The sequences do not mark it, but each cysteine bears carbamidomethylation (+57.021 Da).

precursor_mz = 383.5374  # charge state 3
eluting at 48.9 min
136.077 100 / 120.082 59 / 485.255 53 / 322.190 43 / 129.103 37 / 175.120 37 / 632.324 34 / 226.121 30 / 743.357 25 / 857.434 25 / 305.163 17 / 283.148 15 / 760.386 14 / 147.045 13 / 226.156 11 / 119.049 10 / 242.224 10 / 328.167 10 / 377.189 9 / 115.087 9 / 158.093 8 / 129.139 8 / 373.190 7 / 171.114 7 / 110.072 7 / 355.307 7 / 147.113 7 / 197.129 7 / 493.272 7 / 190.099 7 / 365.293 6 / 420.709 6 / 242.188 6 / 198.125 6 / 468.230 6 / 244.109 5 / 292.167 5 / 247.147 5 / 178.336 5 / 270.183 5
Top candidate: YKPQFYFR [0.99]
PTMs: none
Chemical formula: C58H77N13O12
Bond coverage: 7 of 7
Order not fixed by the main ion series: none
Labelled peaks: 120.08: imm(F), 136.08: imm(Y), 158.09: y1-NH3, 175.12: y1, 198.13: internal-PQ-CO, 226.12: internal-PQ, 226.16: internal-KP, 292.17: b2, 305.16: y2-NH3, 322.19: y2, 373.19: internal-PQF, 420.71: y6-NH3^2+, 468.23: y3-NH3, 485.26: y3, 493.27: y7^2+, 632.32: y4, 743.36: y5-NH3, 760.39: y5, 857.43: y6

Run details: Digested with trypsin. Instrument = Orbitrap Fusion Lumos; fragmentation = HCD.